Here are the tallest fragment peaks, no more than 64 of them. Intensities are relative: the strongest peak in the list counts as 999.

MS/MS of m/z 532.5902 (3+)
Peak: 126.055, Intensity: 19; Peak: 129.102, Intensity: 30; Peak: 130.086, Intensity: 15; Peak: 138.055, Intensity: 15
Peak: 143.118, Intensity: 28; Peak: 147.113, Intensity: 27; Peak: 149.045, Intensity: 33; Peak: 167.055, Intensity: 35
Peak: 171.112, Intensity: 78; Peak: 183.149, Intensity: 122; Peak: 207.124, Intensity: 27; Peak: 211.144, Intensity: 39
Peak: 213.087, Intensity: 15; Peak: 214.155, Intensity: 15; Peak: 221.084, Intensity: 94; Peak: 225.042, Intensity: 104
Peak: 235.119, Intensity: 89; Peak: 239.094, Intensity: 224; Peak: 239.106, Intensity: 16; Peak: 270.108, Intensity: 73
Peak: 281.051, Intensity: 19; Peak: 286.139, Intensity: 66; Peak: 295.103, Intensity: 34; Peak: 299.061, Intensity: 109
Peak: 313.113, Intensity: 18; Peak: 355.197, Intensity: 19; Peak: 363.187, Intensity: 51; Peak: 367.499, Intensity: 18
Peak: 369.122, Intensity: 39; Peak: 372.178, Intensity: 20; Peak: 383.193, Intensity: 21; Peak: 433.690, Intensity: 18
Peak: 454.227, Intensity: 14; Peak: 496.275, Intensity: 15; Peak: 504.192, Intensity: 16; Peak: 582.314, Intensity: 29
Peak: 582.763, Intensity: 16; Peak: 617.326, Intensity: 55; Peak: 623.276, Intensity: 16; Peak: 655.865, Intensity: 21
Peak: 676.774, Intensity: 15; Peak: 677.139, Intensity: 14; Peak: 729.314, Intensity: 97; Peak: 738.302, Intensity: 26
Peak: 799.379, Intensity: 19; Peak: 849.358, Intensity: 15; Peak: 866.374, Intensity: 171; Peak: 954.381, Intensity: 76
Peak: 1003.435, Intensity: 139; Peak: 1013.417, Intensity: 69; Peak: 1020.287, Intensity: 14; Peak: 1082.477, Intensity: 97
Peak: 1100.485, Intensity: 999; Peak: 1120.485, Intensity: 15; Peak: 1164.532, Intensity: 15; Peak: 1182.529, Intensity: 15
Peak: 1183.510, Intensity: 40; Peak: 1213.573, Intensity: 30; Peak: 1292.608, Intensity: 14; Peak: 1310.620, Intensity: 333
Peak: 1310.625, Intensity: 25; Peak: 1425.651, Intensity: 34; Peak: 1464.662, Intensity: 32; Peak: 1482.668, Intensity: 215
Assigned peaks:
mz,ion
129.102,y1-H2O
130.086,y1-NH3
143.118,a2
147.113,y1
171.112,b2
183.149,int(PI-CO)
207.124,int(PH-CO)
211.144,int(PI)
213.087,int(DP)
235.119,int(PH)
270.108,int(GDP)
286.139,b3
355.197,a4
363.187,y3
372.178,int(PHH)
383.193,b4
433.690,y7++
496.275,b5
504.192,int(HHND)
582.314,int(PIPHH)
623.276,int(PHHHN)
729.314,y6
738.302,int(PHHHND)
866.374,y7
1003.435,y8
1082.477,y9-H2O
1100.485,y9
1213.573,y10
1292.608,y11-H2O
1310.625,y11
1425.651,y12
1464.662,y13-H2O
1482.668,y13
Ranking:
1) LGDPIPHHHNDSEK, very high, 99%
PTMs: none
Calculated monoisotopic mass: 1594.7488 Da
Precursor mass error: -0.0 ppm
Backbone bonds with an ion: 10 of 13
Organism: Staphylococcus aureus
Precursor neutral mass: 1594.749 Da
Order taken from the database: H9-D11, S12-E13

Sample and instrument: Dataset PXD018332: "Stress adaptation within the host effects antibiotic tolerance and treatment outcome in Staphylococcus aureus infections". This sample is of Staphylococcus aureus origin. Conditions of this sample: extract: insoluble protein fraction, trypsin digest. Protease used: trypsin. Mass spectrometer: Q Exactive.